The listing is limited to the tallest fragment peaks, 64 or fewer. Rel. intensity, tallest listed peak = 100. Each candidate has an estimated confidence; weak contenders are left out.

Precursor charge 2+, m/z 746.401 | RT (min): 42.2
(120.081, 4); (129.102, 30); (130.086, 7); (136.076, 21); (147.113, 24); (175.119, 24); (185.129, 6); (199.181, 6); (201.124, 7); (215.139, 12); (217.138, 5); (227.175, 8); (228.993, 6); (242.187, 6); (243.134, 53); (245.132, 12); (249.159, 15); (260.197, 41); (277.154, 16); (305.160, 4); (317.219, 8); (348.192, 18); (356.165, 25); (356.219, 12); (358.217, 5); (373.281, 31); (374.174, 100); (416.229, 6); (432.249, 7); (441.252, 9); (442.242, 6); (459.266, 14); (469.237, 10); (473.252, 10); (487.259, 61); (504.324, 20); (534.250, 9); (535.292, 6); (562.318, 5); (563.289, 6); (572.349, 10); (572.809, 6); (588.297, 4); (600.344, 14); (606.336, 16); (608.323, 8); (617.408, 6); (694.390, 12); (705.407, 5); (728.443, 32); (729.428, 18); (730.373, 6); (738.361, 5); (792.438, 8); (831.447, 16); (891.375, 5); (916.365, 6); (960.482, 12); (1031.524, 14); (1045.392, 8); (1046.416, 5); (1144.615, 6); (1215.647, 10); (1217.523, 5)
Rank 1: LYALAEHGLVSYR, 99%
Modifications: none | Molecular formula: C69H106N18O19 | Share of listed intensity explained: 20% | Bond coverage: 7 of 12 | Order not fixed by the main ion series: L1-Y2, G8-Y12
Annotated peaks:
| m/z | ion |
|---|---|
| 175.119 | y1+ |
| 136.076 | immonium Y |
| 348.192 | b3+ |
| 831.447 | y7+ |
| 277.154 | b2+ |
| 249.159 | a2+ |
| 1031.524 | y9+ |
| 694.390 | y6+ |
| 960.482 | y8+ |
| 1215.647 | y11+ |
| 608.323 | y11++ |
| 1144.615 | y10+ |
| 572.809 | y10++ |
| 416.229 | y7++ |

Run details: Sample details: organism: Metallosphaera javensis and Candidatus Micrarchaeota ARM-1; material: whole cells; treatment: co-culture with symbiont ARM-1. Enzyme: trypsin. Fragmentation was carried out by HCD, with Orbitrap Exploris 480 as the instrument.